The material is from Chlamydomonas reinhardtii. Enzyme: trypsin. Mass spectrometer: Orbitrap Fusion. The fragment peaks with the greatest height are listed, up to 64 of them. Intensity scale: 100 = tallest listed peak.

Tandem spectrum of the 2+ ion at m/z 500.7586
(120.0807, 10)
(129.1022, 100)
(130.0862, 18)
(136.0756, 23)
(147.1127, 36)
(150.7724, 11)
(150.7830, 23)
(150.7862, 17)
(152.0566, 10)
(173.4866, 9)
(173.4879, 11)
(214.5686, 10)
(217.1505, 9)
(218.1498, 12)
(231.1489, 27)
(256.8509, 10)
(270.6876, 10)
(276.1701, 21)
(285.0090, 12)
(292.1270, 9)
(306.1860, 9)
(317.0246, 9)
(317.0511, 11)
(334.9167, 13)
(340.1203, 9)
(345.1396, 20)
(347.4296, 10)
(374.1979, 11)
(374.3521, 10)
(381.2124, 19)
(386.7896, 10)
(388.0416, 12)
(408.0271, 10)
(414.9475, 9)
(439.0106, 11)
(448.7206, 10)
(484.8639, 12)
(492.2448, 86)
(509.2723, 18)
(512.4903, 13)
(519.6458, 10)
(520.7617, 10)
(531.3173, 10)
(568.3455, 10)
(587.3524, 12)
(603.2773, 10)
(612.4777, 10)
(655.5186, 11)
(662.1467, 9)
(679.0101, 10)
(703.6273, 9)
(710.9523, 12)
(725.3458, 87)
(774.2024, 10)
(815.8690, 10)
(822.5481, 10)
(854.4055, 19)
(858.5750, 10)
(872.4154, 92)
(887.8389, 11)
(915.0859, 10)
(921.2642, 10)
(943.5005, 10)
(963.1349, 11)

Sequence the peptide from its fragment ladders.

The 2+ precursor ion, m/z 500.7586, has neutral mass 999.503 Da.

Start at 19.018 (water plus a proton) and follow the y series from the C-terminus:
y1 147.1127: +128.0949 = K
y2 218.1498: +71.0371 = A
y3 381.2124: +163.0626 = Y
y4 509.2723: +128.0599 = Q
y6 725.3458: +216.0735 = possibly C + L/I, or D + T, or E + S
y7 872.4154: +147.0696 = F
Step from the last y ion to MH+: 128.09 = K

b series, read from the N-terminus, beginning at a proton (1.007):
b2 276.1701: +275.1628 = possibly F + K
b4 492.2448: +216.0747 = possibly C + L/I, or D + T, or E + S
b? 854.4055: +362.1607 = unidentified residues
MH+ - H2O - last b ion: 128.09 = K

From these steps alone: KF[216.0747 Da]QYAK.

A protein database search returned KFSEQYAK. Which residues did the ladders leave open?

SE accounts for the 216.0747 gap (calc. 216.075).
Calculated mass 999.503 Da; observed 999.503 Da.

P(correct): 0.99
Marked peaks: 120.0807 imm F; 129.1022 y1-H2O; 130.0862 y1-NH3; 136.0756 imm Y; 147.1127 y1; 218.1498 y2; 276.1701 b2; 292.1270 QY internal; 345.1396 SEQ internal; 381.2124 y3; 492.2448 b4; 509.2723 y4; 603.2773 b5-NH3; 725.3458 y6; 854.4055 b7; 872.4154 y7